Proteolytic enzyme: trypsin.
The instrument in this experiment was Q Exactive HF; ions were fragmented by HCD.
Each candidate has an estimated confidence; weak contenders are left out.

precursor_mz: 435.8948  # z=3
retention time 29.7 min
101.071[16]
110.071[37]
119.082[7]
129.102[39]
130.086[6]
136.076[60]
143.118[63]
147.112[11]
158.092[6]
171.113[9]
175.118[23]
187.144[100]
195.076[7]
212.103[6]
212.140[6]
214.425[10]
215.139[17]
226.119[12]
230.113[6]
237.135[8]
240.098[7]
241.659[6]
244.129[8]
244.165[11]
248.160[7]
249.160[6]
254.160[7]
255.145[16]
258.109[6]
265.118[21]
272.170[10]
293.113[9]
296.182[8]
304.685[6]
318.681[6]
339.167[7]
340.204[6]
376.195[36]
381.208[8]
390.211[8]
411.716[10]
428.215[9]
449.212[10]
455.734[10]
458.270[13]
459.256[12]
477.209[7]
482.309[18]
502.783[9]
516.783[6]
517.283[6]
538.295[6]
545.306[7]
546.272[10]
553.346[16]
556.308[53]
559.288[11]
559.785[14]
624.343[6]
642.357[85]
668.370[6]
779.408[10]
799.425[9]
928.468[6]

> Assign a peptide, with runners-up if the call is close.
{"TLYEDKPPNTK": 0.99}

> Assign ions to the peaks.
[(129.102, "y1-H2O"), (130.086, "y1-NH3"), (136.076, "Y immonium"), (147.112, "y1"), (187.144, "a2"), (215.139, "b2"), (248.160, "y2"), (455.734, "y8-H2O^2"), (459.256, "y4"), (538.295, "y5-H2O"), (546.272, "y9^2"), (556.308, "y5"), (799.425, "y7"), (928.468, "y8")]